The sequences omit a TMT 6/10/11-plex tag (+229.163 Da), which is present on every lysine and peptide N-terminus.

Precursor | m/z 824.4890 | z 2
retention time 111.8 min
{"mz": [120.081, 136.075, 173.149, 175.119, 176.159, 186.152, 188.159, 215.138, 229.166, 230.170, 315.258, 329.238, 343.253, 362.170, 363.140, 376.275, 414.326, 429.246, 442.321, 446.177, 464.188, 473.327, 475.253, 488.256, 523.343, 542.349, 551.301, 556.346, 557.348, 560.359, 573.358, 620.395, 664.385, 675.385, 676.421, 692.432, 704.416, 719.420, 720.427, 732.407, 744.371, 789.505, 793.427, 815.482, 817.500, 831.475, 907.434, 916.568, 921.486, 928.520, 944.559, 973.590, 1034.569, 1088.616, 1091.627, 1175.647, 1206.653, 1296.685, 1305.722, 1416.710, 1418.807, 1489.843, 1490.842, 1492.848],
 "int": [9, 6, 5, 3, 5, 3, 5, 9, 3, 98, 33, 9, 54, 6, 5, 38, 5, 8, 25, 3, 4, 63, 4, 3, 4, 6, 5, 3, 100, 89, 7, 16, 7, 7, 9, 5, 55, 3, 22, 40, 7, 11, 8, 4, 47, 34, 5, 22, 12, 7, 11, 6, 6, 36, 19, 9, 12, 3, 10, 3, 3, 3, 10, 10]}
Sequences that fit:
* IVDFIVGDSPK [near certain]
Mods: only the fixed ones | Chemical formula: C71[13C]8H128N14[15N]2O21 | Calculated monoisotopic mass: 1646.9649 Da | Precursor error: -0.9 ppm | Share of listed intensity explained: 80% | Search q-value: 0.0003 | Organism: Drosophila melanogaster | Neutral mass: 1646.963 Da
Annotation: imm(F) at 120.081; cleaved tag at 230.170; a1 at 315.258; b1 at 343.253; internal VDF at 362.170; y1 at 376.275; a2 at 414.326; b2 at 442.321; y2 at 473.327; internal VDFI at 475.253; y3-18 at 542.349; b3 at 557.348; y3 at 560.359; y4 at 675.385; a4 at 676.421; b4 at 704.416; y5 at 732.407; a5 at 789.505; precursor-18^2 at 815.482; b5 at 817.500; y6 at 831.475; b6 at 916.568; y7 at 944.559; b7 at 973.590; b8 at 1088.616; y8 at 1091.627; b9 at 1175.647; y9 at 1206.653; y10 at 1305.722
Probable co-eluting peptide: VPFFHAAGPEFDEVLVGQGAR, 3+, precursor 824.77. Ions: y1 at 175.119; y5 at 488.256; b3 at 573.358; b4 at 720.427; b6 at 928.520; y13 at 1416.710

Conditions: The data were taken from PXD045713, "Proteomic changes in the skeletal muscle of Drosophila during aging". Source species: Drosophila melanogaster. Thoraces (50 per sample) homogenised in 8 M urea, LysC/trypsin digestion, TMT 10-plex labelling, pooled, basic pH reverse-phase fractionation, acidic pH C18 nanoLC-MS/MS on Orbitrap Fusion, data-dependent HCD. Experimental condition: run type: fraction series; strain: w1118; material: thorax (skeletal muscle), male; mixed conditions: age 1 week and 8 weeks; fraction: 4. The protease used was trypsin. Fragmentation: HCD; instrument: Orbitrap Fusion.